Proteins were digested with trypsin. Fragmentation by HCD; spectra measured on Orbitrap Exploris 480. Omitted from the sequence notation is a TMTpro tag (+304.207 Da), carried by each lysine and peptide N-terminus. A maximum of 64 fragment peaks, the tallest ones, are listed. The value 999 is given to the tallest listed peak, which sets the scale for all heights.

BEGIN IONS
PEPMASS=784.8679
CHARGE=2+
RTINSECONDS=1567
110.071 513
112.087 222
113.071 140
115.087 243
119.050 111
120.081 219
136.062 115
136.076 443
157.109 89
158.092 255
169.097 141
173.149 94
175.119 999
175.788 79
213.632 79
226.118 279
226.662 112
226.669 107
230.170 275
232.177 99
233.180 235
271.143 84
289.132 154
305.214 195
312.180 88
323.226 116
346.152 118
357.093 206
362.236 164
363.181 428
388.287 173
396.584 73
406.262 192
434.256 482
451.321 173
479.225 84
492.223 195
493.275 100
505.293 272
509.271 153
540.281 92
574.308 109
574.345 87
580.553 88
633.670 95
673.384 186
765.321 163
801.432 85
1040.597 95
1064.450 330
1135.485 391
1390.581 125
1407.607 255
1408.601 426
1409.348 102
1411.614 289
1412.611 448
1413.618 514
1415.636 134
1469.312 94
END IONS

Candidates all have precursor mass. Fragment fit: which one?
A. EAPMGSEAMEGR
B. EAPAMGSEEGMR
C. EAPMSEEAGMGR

Choice B (EAPAMGSEEGMR). b and y ions matched: 6 for A, 9 for B and 6 for C.

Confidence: 0.99
Fragment ions: 175.119: y1 +R | 363.181: y3 +GM | 492.223: y4 +E | 765.321: y7 +GSE | 1064.450: y10 +PAM | 1135.485: y11 +A | 434.256: b1 +E | 505.293: b2 +A | 673.384: b4 +PA | 157.109: y1-H2O | 158.092: y1-NH3 | 289.132: y2-NH3 | 346.152: y3-NH3 | 406.262: a1 | 112.087: immonium R-NH3 | 305.214: cleaved tag